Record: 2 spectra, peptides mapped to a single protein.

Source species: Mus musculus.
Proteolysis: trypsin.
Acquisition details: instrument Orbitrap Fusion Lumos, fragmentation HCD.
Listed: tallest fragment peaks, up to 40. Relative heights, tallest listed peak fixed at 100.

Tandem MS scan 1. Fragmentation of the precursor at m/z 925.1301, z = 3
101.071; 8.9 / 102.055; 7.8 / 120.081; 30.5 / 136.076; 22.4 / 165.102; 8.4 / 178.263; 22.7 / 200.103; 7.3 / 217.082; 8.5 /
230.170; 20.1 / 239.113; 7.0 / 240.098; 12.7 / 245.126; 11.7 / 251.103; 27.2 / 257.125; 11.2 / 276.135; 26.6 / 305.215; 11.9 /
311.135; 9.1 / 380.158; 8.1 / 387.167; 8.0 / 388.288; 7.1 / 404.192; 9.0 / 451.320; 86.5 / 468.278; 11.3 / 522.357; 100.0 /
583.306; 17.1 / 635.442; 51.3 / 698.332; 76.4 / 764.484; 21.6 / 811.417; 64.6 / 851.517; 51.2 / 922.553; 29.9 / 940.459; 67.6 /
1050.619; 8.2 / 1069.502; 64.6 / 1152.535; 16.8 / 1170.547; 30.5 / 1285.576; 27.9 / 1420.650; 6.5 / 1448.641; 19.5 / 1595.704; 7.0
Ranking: {"(tmtpro)-YDDIEETN(deam)YFQQASELAK(tmtpro)": "confident"}
Interpreted peaks:
immonium Q: 101.071
immonium E: 102.055
immonium F: 120.081
immonium Y: 136.076
int QA: 200.103
int TN(deam): 217.082
int QQ: 257.125
int FQ: 276.135
cleaved tag: 305.215
int FQQ: 404.192
y(1): 451.320
b(1): 468.278
y(2): 522.357
b(2): 583.306
y(3): 635.442
b(3): 698.332
y(4): 764.484
b(4): 811.417
y(5): 851.517
y(6): 922.553
b(5): 940.459
y(7): 1050.619
b(6): 1069.502
b(7)-H2O: 1152.535
b(7): 1170.547
b(8): 1285.576
a(9): 1420.650
b(9): 1448.641
b(10): 1595.704

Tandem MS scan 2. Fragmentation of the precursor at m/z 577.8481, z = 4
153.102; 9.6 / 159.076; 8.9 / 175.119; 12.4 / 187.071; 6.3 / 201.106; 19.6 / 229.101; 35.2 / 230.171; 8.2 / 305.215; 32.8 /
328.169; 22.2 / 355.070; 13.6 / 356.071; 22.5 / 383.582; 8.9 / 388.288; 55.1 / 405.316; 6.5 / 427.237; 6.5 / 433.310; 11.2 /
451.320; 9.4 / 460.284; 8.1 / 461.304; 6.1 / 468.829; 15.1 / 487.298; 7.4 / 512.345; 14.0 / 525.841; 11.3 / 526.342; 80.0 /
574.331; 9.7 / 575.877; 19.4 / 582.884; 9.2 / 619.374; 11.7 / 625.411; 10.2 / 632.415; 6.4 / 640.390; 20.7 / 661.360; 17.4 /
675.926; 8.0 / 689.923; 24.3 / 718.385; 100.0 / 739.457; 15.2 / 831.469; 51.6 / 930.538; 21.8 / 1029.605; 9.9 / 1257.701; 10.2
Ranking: {"DAK(tmtpro)K(tmtpro)PMVVLGSSALQR": "confident"}
Interpreted peaks:
a(2): 159.076
y(1): 175.119
b(2): 187.071
int PM-CO: 201.106
int PM: 229.101
cleaved tag: 305.215
int PMV: 328.169
b(5)³⁺: 383.582
int PMVV: 427.237
b(7)³⁺: 460.284
y(4): 487.298
b(4)²⁺: 526.342
y(5): 574.331
b(3): 619.374
b(6)²⁺: 640.390
y(6): 661.360
b(7)²⁺: 689.923
y(7): 718.385
b(8)²⁺: 739.457
y(8): 831.469
y(9): 930.538
y(10): 1029.605
y(12): 1257.701

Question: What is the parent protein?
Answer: NADH-ubiquinone oxidoreductase 75 kDa subunit, mitochondrial (Ndufs1, Q91VD9).

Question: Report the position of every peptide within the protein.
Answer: DAKKPMVVLGSSALQR (468-483), YDDIEETNYFQQASELAK (656-673).

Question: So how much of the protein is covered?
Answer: Coverage 5% (34/727 residues).